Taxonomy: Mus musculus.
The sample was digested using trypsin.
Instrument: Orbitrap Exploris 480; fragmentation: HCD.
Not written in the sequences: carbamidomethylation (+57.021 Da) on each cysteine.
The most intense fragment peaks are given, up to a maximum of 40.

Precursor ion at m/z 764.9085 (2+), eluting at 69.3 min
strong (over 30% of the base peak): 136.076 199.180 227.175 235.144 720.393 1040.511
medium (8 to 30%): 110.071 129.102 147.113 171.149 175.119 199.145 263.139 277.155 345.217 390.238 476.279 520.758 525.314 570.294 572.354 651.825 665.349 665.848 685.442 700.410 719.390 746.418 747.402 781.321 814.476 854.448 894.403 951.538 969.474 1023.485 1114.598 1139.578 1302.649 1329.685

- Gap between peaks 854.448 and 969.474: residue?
  The spacing of 115.026 matches aspartate (D), whose residue mass is 115.027.

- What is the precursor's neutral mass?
  1527.802 Da = 2 × (m/z − 1.00728).

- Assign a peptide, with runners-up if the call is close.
  LLYVADTNNHQIK, very high

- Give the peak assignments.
  110.071 → imm. H
129.102 → y1-H2O
136.076 → imm. Y
147.113 → y1
199.180 → a2
227.175 → b2
235.144 → internal YV-CO
263.139 → internal YV
277.155 → internal LY
390.238 → b3
520.758 → y9^2
525.314 → y4
570.294 → y10^2
651.825 → y11^2
854.448 → y7
969.474 → y8
1023.485 → y9-NH3
1040.511 → y9
1139.578 → y10
1302.649 → y11
Probably co-isolated: VVSQYHELVVQAR [z=2] - y1 175.119, b2 199.145, y5 572.354, y7 814.476, y8 951.538, y9 1114.598, y11 1329.685